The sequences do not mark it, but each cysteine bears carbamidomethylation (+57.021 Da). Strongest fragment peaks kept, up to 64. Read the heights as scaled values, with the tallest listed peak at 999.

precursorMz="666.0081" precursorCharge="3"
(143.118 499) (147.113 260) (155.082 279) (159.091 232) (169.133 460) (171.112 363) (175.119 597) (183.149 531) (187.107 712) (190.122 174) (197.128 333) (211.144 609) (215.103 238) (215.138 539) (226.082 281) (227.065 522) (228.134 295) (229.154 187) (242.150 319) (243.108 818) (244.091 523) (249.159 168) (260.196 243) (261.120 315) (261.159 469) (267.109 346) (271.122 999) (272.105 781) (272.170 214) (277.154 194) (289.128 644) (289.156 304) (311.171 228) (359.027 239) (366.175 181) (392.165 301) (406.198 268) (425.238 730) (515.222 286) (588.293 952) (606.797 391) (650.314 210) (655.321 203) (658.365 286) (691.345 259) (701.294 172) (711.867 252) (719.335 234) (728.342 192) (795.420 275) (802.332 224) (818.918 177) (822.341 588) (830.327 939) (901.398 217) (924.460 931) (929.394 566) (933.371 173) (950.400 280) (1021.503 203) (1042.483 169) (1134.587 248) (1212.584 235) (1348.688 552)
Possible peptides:
- CKPVNTFVHEPLVDVQN	85%
Modified residues: only the fixed ones
Molecular formula: C88H138N24O27S
Calculated monoisotopic mass: 1994.9884 Da
Error: +7.0 ppm
Share of listed intensity explained: 22%
Protein match: Ribonuclease pancreatic (RNASE1, P07998)
Residues: 68-84
Taxon: Homo sapiens
Neutral mass: 1995.002 Da
Labelled peaks: {"y2-H2O": 243.108, "y2-NH3": 244.091, "y2": 261.120, "b2-H2O": 271.122, "b2-NH3": 272.105, "b2": 289.128, "b10^2+": 606.797, "b11^2+": 655.321, "b12^2+": 711.867, "b14^2+": 818.918, "b10": 1212.584}

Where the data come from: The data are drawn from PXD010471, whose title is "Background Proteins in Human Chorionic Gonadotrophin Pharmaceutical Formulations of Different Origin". The sample was taken from Homo sapiens. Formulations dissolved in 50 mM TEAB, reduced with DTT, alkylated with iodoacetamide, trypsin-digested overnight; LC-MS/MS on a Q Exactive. The peptides result from digestion with trypsin. Spectra were acquired by HCD fragmentation; the instrument was Q Exactive.